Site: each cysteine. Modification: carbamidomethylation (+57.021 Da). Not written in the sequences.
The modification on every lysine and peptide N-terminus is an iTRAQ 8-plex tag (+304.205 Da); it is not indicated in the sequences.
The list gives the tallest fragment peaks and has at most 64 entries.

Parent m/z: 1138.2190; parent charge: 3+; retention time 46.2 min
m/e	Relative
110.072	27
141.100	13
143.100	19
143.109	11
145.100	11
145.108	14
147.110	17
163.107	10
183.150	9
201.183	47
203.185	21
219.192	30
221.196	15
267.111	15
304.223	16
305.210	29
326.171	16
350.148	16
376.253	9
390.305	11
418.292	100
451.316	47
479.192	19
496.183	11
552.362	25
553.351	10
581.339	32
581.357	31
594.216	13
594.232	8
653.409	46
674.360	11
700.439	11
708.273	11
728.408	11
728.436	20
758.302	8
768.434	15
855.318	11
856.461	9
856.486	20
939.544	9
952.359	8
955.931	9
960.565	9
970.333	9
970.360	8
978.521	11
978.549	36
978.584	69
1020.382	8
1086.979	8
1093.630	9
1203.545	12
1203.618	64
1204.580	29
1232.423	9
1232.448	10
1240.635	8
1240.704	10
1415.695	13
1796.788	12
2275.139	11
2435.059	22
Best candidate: LYFQTMDPDHEDNFDFDPLDTTK, probability 99%
Modifications: only the fixed ones
Molecular formula: C139[13C]14H222N34[15N]2O50S
Calculated mass: 3411.6067 Da
Mass error: +8.3 ppm
Backbone bonds with an ion: 14 of 22
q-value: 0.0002
Taxon: Arachis hypogaea
Neutral mass: 3411.635 Da
Order taken from the database: T5-D7, P8-D9, H10-D12, F14-D15, F16-D17, P18-L19
Fragment matches: {"b_1": 418.292, "y_6": 978.584, "b_7": 1203.618, "y_1": 451.316, "y_3": 653.409, "b_2": 581.357, "whole tag": 305.210, "Imm-H": 110.072, "y_2": 552.362, "b_17": 2435.059, "b_4": 856.486, "b_3": 728.436, "internal PDH": 350.148, "internal DPL": 326.171, "y_4": 768.434, "internal HE": 267.111, "b_9": 1415.695, "internal PDHED": 594.216, "b_12": 1796.788, "a_1": 390.305, "a_3": 700.439, "b_13^2": 955.931, "y_6-H2O": 960.565, "b_15^2": 1086.979}

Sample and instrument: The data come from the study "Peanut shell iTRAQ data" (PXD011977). The sample was prepared from Arachis hypogaea. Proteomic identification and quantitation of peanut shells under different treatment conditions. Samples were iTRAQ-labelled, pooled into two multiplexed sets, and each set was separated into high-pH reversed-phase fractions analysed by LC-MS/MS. The sample: run type: fraction series; material: shell; extract: high-pH reversed-phase peptide fraction; itraq channels: mixed treatment conditions. The digesting enzyme was trypsin. Instrument: TripleTOF 5600.